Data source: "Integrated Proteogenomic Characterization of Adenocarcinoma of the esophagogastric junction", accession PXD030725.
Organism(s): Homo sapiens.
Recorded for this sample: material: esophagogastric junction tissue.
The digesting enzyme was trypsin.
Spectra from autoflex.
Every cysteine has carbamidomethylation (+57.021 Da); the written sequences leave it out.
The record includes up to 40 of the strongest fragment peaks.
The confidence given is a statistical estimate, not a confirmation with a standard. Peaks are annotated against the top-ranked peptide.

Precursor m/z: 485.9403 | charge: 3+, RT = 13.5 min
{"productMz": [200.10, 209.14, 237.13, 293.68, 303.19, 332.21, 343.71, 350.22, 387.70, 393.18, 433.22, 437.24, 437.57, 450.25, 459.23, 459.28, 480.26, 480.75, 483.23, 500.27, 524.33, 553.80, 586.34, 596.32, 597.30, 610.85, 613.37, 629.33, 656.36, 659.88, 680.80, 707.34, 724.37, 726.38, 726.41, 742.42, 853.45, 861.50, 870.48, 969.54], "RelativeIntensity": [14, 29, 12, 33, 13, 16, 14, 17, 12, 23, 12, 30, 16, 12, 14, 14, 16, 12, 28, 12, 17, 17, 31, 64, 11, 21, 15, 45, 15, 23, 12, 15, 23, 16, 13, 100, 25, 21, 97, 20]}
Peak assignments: y5 at 629.33 | y6 at 742.42 | y7 at 870.48 | y8 at 969.54 | y9²⁺ at 553.80 | y11²⁺ at 659.88 | b3 at 350.22 | b5 at 586.34 | b5²⁺ at 293.68 | y7-NH3 at 853.45 | a2 at 209.14 | internal-NRPN(deam) at 483.23
Top hit: HVLHVQLNRPN(deam)K
Posterior probability: 50%
Other contenders: HVLHVQLN(deam)RPNK, probability 35%
Protein's organism: Homo sapiens